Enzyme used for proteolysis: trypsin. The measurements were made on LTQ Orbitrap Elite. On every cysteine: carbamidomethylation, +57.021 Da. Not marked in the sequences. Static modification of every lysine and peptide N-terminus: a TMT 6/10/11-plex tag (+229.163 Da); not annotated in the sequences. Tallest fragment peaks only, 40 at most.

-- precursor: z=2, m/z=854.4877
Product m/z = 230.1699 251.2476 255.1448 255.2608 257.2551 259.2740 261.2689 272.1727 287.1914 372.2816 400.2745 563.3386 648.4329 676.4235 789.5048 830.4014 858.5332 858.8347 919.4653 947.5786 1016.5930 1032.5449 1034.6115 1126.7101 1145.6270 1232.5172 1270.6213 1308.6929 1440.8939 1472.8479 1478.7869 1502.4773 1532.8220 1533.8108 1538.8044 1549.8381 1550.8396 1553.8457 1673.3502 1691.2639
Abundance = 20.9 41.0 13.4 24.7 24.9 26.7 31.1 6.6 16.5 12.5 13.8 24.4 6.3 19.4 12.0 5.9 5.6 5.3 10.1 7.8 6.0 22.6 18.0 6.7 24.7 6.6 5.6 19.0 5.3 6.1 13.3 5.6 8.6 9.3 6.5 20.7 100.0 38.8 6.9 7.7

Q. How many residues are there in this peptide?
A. Length: 14 residues.

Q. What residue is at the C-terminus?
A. Arginine (R)

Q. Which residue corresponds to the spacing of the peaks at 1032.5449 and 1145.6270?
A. The gap equals 113.0821 and corresponds to leucine or isoleucine (L/I), which has a residue mass of 113.0841.

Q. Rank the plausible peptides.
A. GLYLLSASIMASPR 99%

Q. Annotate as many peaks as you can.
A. 230.1699 is cleaved tag, 255.1448 is y2-NH3, 272.1727 is y2, 287.1914 is b1, 372.2816 is a2, 400.2745 is b2, 563.3386 is b3, 676.4235 is b4, 789.5048 is b5, 858.5332 is b6-H2O, 919.4653 is y9, 947.5786 is b7, 1016.5930 is b8-H2O, 1032.5449 is y10, 1034.6115 is b8, 1145.6270 is y11, 1308.6929 is y12

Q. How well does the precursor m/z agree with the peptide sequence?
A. Calculation gives m/z 854.4869, hence an error of +1.0 ppm.

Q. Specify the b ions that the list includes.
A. b1, b2, b3, b4, b5, b7 and b8.

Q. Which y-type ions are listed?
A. y2, y9, y10, y11 and y12.

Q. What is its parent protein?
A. C1q domain-containing protein (MGAL_10B055842, A0A8B6D3X0), residues 93 to 106 (other genes whose proteins hold it: 3).